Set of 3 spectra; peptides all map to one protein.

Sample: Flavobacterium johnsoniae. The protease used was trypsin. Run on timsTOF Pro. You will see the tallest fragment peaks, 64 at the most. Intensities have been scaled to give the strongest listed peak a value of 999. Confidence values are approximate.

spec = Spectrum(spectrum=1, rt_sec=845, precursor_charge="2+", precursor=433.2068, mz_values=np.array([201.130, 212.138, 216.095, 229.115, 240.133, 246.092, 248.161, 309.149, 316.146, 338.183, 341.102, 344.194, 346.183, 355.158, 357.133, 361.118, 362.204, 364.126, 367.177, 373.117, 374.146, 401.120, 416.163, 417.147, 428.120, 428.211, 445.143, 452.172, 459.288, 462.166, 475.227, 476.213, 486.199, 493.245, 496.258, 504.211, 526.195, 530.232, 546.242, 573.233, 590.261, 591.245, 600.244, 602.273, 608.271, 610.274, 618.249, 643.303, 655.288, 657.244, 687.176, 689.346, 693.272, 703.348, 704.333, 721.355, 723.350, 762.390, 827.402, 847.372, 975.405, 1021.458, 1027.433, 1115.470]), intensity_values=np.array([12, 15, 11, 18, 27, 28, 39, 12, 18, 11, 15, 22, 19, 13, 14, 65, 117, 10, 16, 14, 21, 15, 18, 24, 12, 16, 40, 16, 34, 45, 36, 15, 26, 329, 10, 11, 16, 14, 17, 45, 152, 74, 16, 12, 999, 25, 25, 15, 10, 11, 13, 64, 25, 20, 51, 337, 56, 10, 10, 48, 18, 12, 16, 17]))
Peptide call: GSLDMNTK
Match confidence: near certain
Annotated peaks: 240.133: b3-H2O | 246.092: int. MN | 248.161: y2 | 344.194: y3-H2O | 355.158: b4-H2O | 361.118: int. DMN | 362.204: y3 | 462.166: int. DMNT | 475.227: y4-H2O | 476.213: y4-NH3 | 486.199: b5-H2O | 493.245: y4 | 504.211: b5 | 590.261: y5-H2O | 591.245: y5-NH3 | 600.244: b6-H2O | 608.271: y5 | 618.249: b6 | 703.348: y6-H2O | 704.333: y6-NH3 | 721.355: y6

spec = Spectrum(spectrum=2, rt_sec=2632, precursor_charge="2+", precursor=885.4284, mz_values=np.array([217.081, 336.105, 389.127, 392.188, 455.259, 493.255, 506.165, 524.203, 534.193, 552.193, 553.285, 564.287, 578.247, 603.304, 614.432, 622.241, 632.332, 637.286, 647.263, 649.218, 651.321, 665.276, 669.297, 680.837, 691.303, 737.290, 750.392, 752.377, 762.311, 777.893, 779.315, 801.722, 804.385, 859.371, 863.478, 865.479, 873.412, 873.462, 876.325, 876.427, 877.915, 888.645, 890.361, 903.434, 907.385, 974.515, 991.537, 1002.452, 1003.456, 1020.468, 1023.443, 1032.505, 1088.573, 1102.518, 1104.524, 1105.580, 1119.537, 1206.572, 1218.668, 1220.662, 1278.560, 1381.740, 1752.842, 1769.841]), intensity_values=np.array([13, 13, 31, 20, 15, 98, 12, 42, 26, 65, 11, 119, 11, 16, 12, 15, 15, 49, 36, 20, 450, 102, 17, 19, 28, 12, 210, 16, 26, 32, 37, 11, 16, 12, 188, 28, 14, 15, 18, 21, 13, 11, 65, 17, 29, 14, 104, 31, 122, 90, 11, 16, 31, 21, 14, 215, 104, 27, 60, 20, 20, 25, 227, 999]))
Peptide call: SEGDYINQLVSAGNFR
Match confidence: near certain
Annotated peaks: 217.081: b2 | 389.127: b4 | 493.255: y4 | 524.203: a5 | 534.193: b5-H2O | 552.193: b5 | 553.285: y10^2 | 564.287: y5 | 637.286: a6 | 647.263: b6-H2O | 651.321: y6 | 665.276: b6 | 750.392: y7 | 779.315: b7 | 863.478: y8 | 876.427: parent-H2O^2 | 890.361: b8-NH3 | 907.385: b8 | 974.515: y9-NH3 | 991.537: y9 | 1002.452: b9-H2O | 1003.456: b9-NH3 | 1020.468: b9 | 1102.518: b10-NH3 | 1105.580: y10 | 1119.537: b10 | 1206.572: b11 | 1218.668: y11 | 1381.740: y12

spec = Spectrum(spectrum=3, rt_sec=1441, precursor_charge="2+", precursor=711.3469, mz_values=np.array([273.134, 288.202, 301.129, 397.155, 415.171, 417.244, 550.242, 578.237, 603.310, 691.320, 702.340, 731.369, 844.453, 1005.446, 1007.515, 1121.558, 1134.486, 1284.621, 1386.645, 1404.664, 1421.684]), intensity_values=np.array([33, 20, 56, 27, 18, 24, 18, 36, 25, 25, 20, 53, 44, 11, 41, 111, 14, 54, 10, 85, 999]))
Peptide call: HYNYIQADEIR
Match confidence: near certain
Annotated peaks: 273.134: a2 | 288.202: y2 | 301.129: b2 | 415.171: b3 | 417.244: y3 | 550.242: a4 | 578.237: b4 | 603.310: y5 | 691.320: b5 | 702.340: parent-H2O^2 | 731.369: y6 | 844.453: y7 | 1005.446: b8 | 1007.515: y8 | 1121.558: y9 | 1134.486: b9 | 1284.621: y10 | 1421.684: parent

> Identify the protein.
Putative porin (SAMN05444388_11364, A0A1M5UA42).

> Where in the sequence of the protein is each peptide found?
GSLDMNTK (26-33), HYNYIQADEIR (120-130), SEGDYINQLVSAGNFR (176-191).

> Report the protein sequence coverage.
A total of 35 of 657 residues (5%).